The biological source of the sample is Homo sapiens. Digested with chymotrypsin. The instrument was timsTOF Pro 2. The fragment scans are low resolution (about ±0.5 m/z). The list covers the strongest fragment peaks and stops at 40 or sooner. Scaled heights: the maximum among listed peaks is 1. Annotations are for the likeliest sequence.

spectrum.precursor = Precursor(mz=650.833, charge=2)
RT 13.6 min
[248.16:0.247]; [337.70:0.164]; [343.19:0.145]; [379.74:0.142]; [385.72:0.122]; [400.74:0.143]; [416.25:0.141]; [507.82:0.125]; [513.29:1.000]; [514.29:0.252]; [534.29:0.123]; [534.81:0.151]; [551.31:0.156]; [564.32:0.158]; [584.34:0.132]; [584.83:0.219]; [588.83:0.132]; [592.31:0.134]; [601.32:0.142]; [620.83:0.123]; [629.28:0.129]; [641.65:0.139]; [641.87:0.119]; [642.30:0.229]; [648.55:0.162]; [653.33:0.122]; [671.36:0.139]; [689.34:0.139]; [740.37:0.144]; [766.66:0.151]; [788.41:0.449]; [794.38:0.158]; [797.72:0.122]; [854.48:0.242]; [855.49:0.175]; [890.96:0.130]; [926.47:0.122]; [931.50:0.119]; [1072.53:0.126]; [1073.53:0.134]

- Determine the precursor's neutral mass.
  1299.651 Da, i.e. (m/z − 1.00728) × 2.

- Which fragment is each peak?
  y5: 513.29
b8: 788.41
y5 M+1: 514.29
y2: 248.16
y9: 854.48
y7: 740.37
y12 2+: 601.32
y4: 416.25
b7-H2O: 671.36
b7: 689.34
y11: 1072.53
precursor-H2O 2+: 641.87

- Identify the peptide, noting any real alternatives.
  VESMGGKVPPATQ
Confidence in the match: 0.99

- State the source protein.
  Putative protein FAM10A5 (ST13P5, Q8NFI4), residues 35 to 47 (shared; other genes: 1).

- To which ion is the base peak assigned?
  m/z 513.29 represents y5, namely the last 5 residues (PPATQ), charge 1+.

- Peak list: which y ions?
  y2, y4, y5, y7, y9, y11 and y12.

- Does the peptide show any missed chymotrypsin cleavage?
  The peptide contains none.